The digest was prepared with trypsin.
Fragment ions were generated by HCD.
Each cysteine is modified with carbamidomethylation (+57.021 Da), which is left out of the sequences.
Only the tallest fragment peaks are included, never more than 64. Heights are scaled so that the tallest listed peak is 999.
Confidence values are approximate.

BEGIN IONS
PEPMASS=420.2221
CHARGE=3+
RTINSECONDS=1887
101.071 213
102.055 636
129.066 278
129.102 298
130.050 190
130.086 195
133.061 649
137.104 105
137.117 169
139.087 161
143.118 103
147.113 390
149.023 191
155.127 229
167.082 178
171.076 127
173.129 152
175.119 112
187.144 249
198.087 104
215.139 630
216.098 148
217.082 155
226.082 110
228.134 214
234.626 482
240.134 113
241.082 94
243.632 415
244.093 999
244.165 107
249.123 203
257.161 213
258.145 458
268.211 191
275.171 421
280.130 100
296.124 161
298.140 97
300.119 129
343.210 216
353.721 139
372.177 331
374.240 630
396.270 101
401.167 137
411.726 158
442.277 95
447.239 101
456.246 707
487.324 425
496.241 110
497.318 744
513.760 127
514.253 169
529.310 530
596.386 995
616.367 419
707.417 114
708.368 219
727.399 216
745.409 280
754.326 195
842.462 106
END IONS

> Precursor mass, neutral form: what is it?
Subtract 1.00728 from the m/z and multiply the result by 3: 1257.644 Da.

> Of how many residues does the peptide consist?
The peptide has 11 residues.

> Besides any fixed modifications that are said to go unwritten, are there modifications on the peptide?
No.

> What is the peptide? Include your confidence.
ITDSPEEIVQK (confidence 0.99)

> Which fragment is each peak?
* 147.11 = y1
* 275.17 = y2
* 374.24 = y3
* 487.32 = y4
* 244.17 = y4^2
* 616.37 = y5
* 745.41 = y6
* 842.46 = y7
* 215.14 = b2
* 514.25 = b5
* 129.10 = y1-H2O
* 130.09 = y1-NH3
* 257.16 = y2-H2O
* 258.15 = y2-NH3
* 727.40 = y6-H2O
* 456.25 = y8-H2O^2
* 513.76 = y9-H2O^2
* 496.24 = b5-H2O
* 754.33 = b7-H2O
* 187.14 = a2
* 300.12 = int. DSP
* 372.18 = int. EEI
* 401.17 = int. TDSP
* 101.07 = immonium Q
* 102.06 = immonium E

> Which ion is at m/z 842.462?
m/z 842.462 is y7: the last 7 residues (PEEIVQK), charge 1+.